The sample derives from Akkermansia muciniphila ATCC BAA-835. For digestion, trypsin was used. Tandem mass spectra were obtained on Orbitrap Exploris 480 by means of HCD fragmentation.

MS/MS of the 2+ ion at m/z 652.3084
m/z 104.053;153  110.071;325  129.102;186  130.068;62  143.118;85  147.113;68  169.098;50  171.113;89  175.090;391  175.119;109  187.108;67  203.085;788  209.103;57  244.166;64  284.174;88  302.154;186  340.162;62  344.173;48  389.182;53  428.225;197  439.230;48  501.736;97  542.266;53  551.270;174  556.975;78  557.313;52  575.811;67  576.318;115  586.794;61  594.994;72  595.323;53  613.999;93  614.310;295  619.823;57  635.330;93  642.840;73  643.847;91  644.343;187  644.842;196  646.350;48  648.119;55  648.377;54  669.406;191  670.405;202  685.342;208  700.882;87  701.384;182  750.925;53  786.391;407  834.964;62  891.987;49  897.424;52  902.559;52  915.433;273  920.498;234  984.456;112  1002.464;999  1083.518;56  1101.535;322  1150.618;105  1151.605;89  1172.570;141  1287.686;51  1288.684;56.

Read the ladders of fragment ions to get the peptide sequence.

Neutral precursor mass: 1302.602 Da, from m/z 652.3084 at charge 2+.

The y series goes from the C-terminus, and its starting value is water plus a proton (19.018):
y1 147.113: +128.095 = K
y2 284.174: +137.061 = H
y4 428.225: +144.051 = a gap that could be G + S
y5 614.310: +186.085 = W
y6 685.342: +71.032 = A
y7 786.391: +101.049 = T
y8 915.433: +129.042 = E
y9 1002.464: +87.031 = S
y10 1101.535: +99.071 = V
y11 1172.570: +71.035 = A
Spacing between the final y ion and MH+: 131.04 = M

b series (read from the N-terminus; start 1.007, a proton):
b2 203.085: +202.078 = a gap that could be A + M, or C + V, or D + S, or T + T
b3 302.154: +99.069 = V
b4 389.182: +87.028 = S

Together the steps give MAVSETAW<gap 144.051>HK, with each open stretch written as its mass.

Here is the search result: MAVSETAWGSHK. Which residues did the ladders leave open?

GS weighs 144.053, for the gap of 144.051.
Peptide mass: 1302.603 Da (calculated).

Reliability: confident
Matched peaks:
imm(M)	104.05
imm(H)	110.07
y1-H2O	129.10
internal AV-CO	143.12
y1	147.11
internal VS-H2O	169.10
internal AV	171.11
a2	175.09
internal VS	187.11
b2	203.09
y2	284.17
b3	302.15
b4	389.18
y4	428.23
y9++	501.74
y10-H2O++	542.27
y10++	551.27
y11++	586.79
y5	614.31
y6	685.34
y7	786.39
y8-H2O	897.42
y8	915.43
y9-H2O	984.46
y9	1002.46
y10-H2O	1083.52
y10	1101.54
y11	1172.57